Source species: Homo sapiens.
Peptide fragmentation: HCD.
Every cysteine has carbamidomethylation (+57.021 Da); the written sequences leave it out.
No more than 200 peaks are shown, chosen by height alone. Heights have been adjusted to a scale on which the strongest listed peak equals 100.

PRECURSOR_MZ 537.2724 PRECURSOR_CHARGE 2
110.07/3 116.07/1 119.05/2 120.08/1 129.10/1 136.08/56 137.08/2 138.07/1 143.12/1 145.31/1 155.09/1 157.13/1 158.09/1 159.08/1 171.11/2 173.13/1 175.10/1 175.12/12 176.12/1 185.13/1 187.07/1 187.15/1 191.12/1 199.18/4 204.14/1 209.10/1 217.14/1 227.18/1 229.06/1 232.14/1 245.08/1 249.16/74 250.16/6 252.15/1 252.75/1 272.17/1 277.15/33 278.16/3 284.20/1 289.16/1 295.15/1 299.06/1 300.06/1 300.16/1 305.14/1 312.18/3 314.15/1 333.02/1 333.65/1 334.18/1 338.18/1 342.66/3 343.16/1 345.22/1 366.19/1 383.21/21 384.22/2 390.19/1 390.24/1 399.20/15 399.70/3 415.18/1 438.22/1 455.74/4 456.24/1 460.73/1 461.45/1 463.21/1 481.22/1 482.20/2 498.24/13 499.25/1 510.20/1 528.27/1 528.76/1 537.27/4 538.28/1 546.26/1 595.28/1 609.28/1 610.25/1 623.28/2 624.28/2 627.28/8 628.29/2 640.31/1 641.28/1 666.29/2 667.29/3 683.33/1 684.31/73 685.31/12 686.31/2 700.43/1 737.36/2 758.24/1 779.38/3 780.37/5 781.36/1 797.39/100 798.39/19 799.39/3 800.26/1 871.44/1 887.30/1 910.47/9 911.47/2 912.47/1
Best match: YLLGEDAHR, 99%
Formula: C47H72N14O15
Precursor mass error: +0.1 ppm
Share of listed intensity explained: 94%
Cleavages seen: 8 of 8
From protein: Testis-specific Y-encoded-like protein 6 (TSPYL6, Q8N831)
Protein positions: 381-389
Organism: Homo sapiens
Observed mass: 1072.530 Da
Explained peaks:
175.12 → y1
312.18 → y2
383.21 → y3
498.24 → y4
627.28 → y5
314.15 → y5^2
684.31 → y6
342.66 → y6^2
797.39 → y7
399.20 → y7^2
910.47 → y8
455.74 → y8^2
277.15 → b2
390.24 → b3
158.09 → y1-17
295.15 → y2-17
366.19 → y3-17
481.22 → y4-17
609.28 → y5-18
305.14 → y5-18^2
333.65 → y6-18^2
779.38 → y7-18
780.37 → y7-17
390.19 → y7-18^2
249.16 → a2
528.27 → prec-18^2
528.76 → prec-17^2
537.27 → prec^2
143.12 → internal LG-28
159.08 → internal GE-28
171.11 → internal LG
187.07 → internal GE
199.18 → internal LL-28
209.10 → internal AH
227.18 → internal LL
245.08 → internal ED
284.20 → internal LLG
300.16 → internal LGE
415.18 → internal LGED
110.07 → imm. H
136.08 → imm. Y
137.08 → imm. Y isotope
176.12 → y1 isotope
250.16 → a2 isotope
278.16 → b2 isotope
343.16 → y6^2 isotope
384.22 → y3 isotope
399.70 → y7^2 isotope
456.24 → y8^2 isotope
499.25 → y4 isotope
628.29 → y5 isotope
685.31 → y6 isotope
686.31 → y6 2nd isotope
781.36 → y7-17 isotope
798.39 → y7 isotope
799.39 → y7 2nd isotope
911.47 → y8 isotope